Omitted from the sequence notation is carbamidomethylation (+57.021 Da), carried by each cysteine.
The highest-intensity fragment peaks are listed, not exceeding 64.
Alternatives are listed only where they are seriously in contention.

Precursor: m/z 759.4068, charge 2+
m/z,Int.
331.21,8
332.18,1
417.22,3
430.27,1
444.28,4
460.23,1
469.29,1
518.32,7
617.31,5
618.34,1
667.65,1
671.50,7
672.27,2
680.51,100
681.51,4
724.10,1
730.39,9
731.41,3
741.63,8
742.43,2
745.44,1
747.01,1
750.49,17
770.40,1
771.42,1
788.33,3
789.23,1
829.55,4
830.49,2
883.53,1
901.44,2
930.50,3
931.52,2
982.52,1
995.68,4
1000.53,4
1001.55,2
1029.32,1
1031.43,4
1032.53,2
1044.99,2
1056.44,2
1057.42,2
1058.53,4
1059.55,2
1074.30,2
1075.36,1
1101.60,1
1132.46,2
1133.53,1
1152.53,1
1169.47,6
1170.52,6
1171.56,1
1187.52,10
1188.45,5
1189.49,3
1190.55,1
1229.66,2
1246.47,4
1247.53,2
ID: ASPGFQTVLVTGAGGR
Certainty: near certain, 99%
Mods: none
Molecular formula: C66H108N20O21
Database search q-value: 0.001
Source protein: NAD(P)-binding domain-containing protein (KP509_28G042600, A0A8T2RDC5)
Residues: 45-60
Organism: Ceratopteris richardii
Measured neutral mass: 1516.799 Da
Specificity: one end was not made by the enzyme
Order taken from the database: A1-S2, P3-F5, G12-R16
Ion assignments: 680.51 [y14++] | 750.49 [parent-H2O++] | 1187.52 [y12-H2O] | 730.39 [y8] | 518.32 [y6] | 617.31 [y7] | 1188.45 [y12-H2O M+1] | 1058.53 [y11] | 1000.53 [b10] | 829.55 [y9] | 788.33 [b8] | 731.41 [y8 M+1] | 930.50 [y10] | 417.22 [y5] | 901.44 [b9] | 1059.55 [y11 M+1] | 931.52 [y10 M+1] | 1001.55 [b10 M+1] | 830.49 [y9 M+1] | 618.34 [y7 M+1] | 789.23 [b8 M+1]

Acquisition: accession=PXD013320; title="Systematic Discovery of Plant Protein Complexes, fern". The sample is from Ceratopteris richardii. Sample conditions: run type: fraction series; material: frond extract; extract: native extract, size exclusion chromatography. Digest: trypsin. Instrument of acquisition: Orbitrap Fusion. Fragment tolerance: 0.5 m/z.